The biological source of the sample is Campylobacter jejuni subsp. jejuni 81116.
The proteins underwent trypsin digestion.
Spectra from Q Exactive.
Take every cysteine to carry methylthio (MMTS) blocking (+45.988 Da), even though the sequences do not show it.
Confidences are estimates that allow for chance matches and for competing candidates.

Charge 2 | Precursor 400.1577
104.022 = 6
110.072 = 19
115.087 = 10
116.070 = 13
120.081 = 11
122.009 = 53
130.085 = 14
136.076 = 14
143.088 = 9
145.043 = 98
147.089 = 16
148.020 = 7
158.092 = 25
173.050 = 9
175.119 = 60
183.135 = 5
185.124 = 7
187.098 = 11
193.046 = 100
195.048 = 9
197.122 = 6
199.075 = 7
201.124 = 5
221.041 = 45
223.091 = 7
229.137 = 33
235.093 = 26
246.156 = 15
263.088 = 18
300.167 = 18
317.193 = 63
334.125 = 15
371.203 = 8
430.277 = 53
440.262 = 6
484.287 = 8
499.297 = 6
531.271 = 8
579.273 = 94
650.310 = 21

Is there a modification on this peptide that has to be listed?
No, there is none to report.

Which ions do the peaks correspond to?
122.009 [a1+]; 158.092 [y1-NH3+]; 175.119 [y1+]; 193.046 [a2+]; 221.041 [b2+]; 235.093 [internal CL-CO]; 246.156 [y2+]; 263.088 [internal CL]; 300.167 [y3-NH3+]; 317.193 [y3+]; 334.125 [internal ACL]; 430.277 [y4+]; 579.273 [y5+]; 650.310 [y6+]

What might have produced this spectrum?
  CACLAAR, secure

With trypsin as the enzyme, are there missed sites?
None.

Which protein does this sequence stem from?
L-aspartate oxidase (BEC39_03135, A0A5T1HUI6), residues 551 to 557 (not unique: other genes encoding it, 34).

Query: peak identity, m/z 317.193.
m/z 317.193, ion y3+, the last 3 residues (AAR), charge 1+.